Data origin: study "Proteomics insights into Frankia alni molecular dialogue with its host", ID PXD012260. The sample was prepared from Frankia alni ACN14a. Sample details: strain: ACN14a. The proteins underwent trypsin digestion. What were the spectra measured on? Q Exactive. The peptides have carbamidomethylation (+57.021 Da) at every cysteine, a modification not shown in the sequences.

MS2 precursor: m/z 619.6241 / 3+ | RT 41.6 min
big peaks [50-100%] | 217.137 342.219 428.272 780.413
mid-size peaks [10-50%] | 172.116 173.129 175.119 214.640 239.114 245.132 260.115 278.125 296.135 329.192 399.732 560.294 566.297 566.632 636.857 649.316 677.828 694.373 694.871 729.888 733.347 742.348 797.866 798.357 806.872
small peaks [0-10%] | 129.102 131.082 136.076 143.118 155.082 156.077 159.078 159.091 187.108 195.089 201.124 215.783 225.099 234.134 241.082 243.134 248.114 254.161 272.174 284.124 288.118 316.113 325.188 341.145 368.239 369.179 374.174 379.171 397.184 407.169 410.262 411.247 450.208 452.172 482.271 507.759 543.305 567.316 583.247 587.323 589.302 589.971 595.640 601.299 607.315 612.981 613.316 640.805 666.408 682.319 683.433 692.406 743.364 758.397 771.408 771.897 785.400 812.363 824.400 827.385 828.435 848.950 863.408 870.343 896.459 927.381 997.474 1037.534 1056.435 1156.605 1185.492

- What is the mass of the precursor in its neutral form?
  1855.850 Da, i.e. (m/z − 1.00728) × 3.

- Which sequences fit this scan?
  MIEEGPGEGLWDDPRR (almost certain)

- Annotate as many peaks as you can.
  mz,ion
159.091,imm(W)
175.119,y1
214.640,y3^2+
217.137,a2
245.132,b2
284.124,internal-EGP
316.113,internal-EEG
341.145,internal-EGPG
374.174,b3
410.262,y3-18
411.247,y3-17
428.272,y3
507.759,y8^2+
543.305,y4
640.805,y11-17^2+
649.316,y11^2+
677.828,y12^2+
733.347,y13-18^2+
742.348,y13^2+
797.866,y14-18^2+
798.357,y14-17^2+
806.872,y14^2+
827.385,y6-17
863.408,y15^2+
Probably mixed in: ASHTADVFLDDVRVPGR, charge 3, m/z 618.99; its peaks: b2 159.078, b3 296.135, y3 329.192, b4 397.184, b6 583.247, b7 682.319, y6 683.433